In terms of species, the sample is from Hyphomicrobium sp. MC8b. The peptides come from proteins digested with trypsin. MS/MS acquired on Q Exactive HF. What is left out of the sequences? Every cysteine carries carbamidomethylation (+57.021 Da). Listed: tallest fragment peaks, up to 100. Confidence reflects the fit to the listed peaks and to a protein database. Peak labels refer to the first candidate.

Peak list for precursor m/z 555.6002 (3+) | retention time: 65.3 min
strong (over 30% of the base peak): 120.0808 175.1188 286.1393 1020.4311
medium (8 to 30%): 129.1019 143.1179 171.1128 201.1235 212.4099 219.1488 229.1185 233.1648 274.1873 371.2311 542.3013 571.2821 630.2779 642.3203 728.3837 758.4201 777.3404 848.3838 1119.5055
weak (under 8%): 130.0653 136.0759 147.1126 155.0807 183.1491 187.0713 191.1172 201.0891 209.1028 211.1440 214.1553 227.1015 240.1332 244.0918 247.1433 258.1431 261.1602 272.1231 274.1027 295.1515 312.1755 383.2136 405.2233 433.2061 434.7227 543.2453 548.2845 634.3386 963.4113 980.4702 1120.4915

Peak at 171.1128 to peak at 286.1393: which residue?
The step is 115.0265; aspartate (D) has residue mass 115.0269 and matches it.

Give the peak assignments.
mz,ion
175.1188,y1
312.1755,y2
383.2136,y3
543.2453,y4
272.1231,y4^2
630.2779,y5
777.3404,y6
848.3838,y7
963.4113,y8
1020.4311,y9
1119.5055,y10
171.1128,b2
286.1393,b3
295.1515,y2-17
143.1179,a2
258.1431,a3
187.0713,internal DA
201.1235,internal DI-28
209.1028,internal AH
219.1488,internal FV-28
229.1185,internal DI
233.1648,internal IF-28
244.0918,internal GDA
247.1433,internal FV
261.1602,internal IF
433.2061,internal GDIF
120.0808,immonium F

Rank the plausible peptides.
LGDIFVGDAFSCAHR 0.99